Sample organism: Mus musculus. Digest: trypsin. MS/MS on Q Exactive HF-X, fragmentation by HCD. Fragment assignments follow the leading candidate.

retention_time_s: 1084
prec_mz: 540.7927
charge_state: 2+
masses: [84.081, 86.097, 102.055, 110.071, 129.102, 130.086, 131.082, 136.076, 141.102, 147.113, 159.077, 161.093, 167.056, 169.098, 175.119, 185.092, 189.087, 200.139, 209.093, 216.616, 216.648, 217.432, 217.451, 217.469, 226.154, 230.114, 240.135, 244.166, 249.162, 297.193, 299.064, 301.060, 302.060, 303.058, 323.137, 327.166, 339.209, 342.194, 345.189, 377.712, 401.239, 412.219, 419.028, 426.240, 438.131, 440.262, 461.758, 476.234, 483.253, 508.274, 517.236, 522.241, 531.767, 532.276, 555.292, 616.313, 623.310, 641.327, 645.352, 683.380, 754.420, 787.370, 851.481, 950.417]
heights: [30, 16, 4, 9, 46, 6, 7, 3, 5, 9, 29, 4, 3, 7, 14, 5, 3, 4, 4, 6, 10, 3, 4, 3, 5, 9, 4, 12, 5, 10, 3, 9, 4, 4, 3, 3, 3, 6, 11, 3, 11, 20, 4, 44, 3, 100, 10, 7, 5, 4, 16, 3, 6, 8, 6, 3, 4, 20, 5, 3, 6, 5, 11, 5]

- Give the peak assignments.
  175.119 (y1), 440.262 (y4), 555.292 (y5), 683.380 (y6), 342.194 (y6++), 754.420 (y7), 377.712 (y7++), 851.481 (y8), 426.240 (y8++), 461.758 (y9++), 159.077 (b2), 230.114 (b3), 327.166 (b4), 641.327 (b7), 623.310 (b7-H2O), 131.082 (a2), 532.276 (precursor-NH3++), 141.102 (internal AP-CO), 169.098 (internal AP), 200.139 (internal AK), 240.135 (internal AAP), 297.193 (internal PAK), 412.219 (internal PAKD), 84.081 (imm K-NH3)

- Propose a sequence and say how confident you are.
  SAAPAKDPPAR
Estimated confidence: 0.99
Next best: none